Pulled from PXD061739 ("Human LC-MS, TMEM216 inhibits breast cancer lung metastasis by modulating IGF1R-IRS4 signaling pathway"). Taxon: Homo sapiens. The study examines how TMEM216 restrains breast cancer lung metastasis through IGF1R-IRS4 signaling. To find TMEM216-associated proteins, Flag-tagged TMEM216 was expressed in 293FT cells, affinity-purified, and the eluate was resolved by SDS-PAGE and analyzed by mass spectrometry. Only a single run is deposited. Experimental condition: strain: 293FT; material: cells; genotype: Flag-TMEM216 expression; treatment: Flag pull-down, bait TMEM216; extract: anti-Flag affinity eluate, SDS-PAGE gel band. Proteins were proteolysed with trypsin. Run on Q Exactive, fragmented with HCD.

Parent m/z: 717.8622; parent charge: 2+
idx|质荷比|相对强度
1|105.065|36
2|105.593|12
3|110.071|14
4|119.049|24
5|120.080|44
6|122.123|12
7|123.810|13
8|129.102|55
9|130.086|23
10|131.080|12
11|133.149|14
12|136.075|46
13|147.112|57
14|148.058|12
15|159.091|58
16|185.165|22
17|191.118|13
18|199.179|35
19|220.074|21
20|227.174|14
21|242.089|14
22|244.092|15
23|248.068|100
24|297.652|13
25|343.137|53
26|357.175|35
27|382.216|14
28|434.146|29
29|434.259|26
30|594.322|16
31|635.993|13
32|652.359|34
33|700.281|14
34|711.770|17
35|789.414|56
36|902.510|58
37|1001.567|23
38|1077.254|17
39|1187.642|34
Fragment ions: y1 (147.112), y4 (434.259), y6 (652.359), y7 (789.414), y8 (902.510), y9 (1001.567), y10 (1187.642), y10++ (594.322), b2 (248.068), b3 (434.146), y1-H2O (129.102), y1-NH3 (130.086), a2 (220.074), H immonium (110.071), F immonium (120.080), W immonium (159.091)
Proposed sequence: SC[Carbamidomethyl]WVLHAFSSLK (99%)
Theoretical neutral mass: 1433.7126 Da; Matched intensity: 58%; Cleavages seen: 7 of 11; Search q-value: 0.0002; Taxon: Homo sapiens; Observed mass: 1433.710 Da; Order not fixed by the main ion series: S1-C2, A7-F8, S9-L11